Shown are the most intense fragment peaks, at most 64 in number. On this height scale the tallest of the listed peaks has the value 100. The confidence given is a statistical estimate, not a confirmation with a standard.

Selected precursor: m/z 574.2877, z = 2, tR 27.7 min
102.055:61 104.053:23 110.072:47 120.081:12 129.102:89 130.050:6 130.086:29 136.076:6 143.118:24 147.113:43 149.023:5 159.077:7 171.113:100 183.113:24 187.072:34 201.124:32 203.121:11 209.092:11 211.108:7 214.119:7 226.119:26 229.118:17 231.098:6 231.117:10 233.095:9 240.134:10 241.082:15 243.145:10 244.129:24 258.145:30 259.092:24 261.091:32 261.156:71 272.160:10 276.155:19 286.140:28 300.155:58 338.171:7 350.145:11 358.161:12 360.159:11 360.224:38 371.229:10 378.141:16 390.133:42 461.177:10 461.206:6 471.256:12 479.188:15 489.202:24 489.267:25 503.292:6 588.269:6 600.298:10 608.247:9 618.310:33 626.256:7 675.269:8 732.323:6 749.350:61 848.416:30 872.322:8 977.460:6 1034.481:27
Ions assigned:
147.113 y1+ +K
261.156 y2+ +N
360.224 y3+ +V
489.267 y4+ +E
618.310 y5+ +E
749.350 y6+ +M
848.416 y7+ +V
977.460 y8+ +E
1034.481 y9+ +G
171.113 b2+ +LG
300.155 b3+ +E
129.102 y1-H2O+
130.086 y1-NH3+
243.145 y2-H2O+
244.129 y2-NH3+
471.256 y4-H2O+
600.298 y5-H2O+
732.323 y6-NH3+
143.118 a2+
272.160 a3+
159.077 int GE-CO
187.072 int GE
201.124 int EV-CO
203.121 int VM-CO
211.108 int EV-H2O
214.119 int VN
229.118 int EV
231.098 int EE-CO
231.117 int VM
233.095 int ME-CO
241.082 int EE-H2O
259.092 int EE
261.091 int ME
286.140 int GEV
358.161 int EEV
360.159 int EVM
390.133 int MEE
489.202 int EVME
102.055 Imm-E
104.053 Imm-M
Interpretation: LGEVMEEVNK, 99%
Modifications: none
Error: +1.5 ppm
Explained intensity: 78%
Cleavages seen: 9 of 9
Source protein: Shootin-1 (Shtn1, Q8K2Q9)
Residues: 172-181
Organism: Mus musculus

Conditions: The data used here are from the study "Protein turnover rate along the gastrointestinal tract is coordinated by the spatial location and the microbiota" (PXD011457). Derived from Mus musculus. Digestion was done with trypsin. The peptide ions were fragmented by HCD.